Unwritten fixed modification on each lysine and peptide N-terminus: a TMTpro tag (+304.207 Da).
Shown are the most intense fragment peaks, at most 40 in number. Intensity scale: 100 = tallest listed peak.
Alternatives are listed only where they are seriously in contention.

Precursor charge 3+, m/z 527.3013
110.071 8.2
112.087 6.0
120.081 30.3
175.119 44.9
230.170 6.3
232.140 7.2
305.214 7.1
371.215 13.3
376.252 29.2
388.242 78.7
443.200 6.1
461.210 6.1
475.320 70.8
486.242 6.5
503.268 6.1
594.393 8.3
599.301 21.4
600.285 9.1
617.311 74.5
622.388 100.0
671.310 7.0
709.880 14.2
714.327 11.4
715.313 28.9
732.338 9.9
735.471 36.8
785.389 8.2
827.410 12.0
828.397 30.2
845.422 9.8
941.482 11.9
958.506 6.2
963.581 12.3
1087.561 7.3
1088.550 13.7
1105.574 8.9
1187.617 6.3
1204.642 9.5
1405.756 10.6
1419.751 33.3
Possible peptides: {"AVFILDNDGRR": 0.99}
Modified residues: only the fixed ones | Molecular formula: C63[13C]7H115N19[15N]2O20 | Calculated mass: 1578.8803 Da | Mass error: +1.1 ppm | Bonds covered: 9 of 10 | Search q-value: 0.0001 | Organism: Mus musculus | Measured neutral mass: 1578.882 Da | Residues the ladder does not order: G9-R10
Marked peaks:
622.388: b3
388.242: y3
617.311: y5
475.320: b2
175.119: y1
735.471: b4
120.081: imm(F)
828.397: y7-NH3
376.252: b1
715.313: y6-NH3
599.301: y5-H2O
1088.550: y9-NH3
371.215: y3-NH3
963.581: b6
827.410: y7-H2O
941.482: y8-NH3
714.327: y6-H2O
732.338: y6
845.422: y7
1204.642: y10
600.285: y5-NH3
1105.574: y9
594.393: a3
1087.561: y9-H2O
305.214: intact tag
486.242: y4-NH3
1187.617: y10-NH3
958.506: y8
503.268: y4
443.200: internal NDGR
112.087: imm(R-NH3)

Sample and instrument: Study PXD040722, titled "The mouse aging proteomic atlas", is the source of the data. The material is from Mus musculus. Experimental condition: strain: C57BL/6J; genotype: wild type; mixed in run: ages 6, 15, 24 and 30 months. The protease used was trypsin. Instrument | Orbitrap Fusion Lumos.